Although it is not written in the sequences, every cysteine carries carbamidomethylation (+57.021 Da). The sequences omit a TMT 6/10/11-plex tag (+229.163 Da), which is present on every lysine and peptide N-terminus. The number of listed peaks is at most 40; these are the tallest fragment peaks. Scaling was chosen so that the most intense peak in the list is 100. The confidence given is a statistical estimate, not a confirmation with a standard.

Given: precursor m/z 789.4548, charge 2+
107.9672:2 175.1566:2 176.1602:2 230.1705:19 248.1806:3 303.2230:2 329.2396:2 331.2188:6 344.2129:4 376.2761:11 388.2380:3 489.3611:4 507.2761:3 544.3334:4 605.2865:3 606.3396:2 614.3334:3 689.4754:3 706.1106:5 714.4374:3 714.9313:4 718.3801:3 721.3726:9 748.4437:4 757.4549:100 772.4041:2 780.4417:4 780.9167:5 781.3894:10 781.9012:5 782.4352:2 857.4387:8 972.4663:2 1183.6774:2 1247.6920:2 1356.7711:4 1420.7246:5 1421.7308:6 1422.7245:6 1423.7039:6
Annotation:
mz,ion
376.2761,y1
489.3611,y2
689.4754,y4
1247.6920,y9
331.2188,b1
388.2380,b2
614.3334,b4
972.4663,b7-18
303.2230,a1
757.4549,prec-64^2
780.4417,prec-18^2
230.1705,cleaved tag
Top candidate: TGPEM[Oxidation]QTVLK, 90%
PTMs: oxidation on M5
Calculated mass: 1576.8900 Da
Mass error: +3.2 ppm
Bond coverage: 6 of 9
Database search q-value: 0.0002
Residues whose order the peaks leave open: P3-E4, M5-Q6, T7-V8

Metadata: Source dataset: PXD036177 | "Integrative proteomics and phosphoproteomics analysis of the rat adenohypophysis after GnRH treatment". The sample material stems from Rattus norvegicus. The proteins underwent trypsin digestion. Acquired on Q Exactive HF with HCD.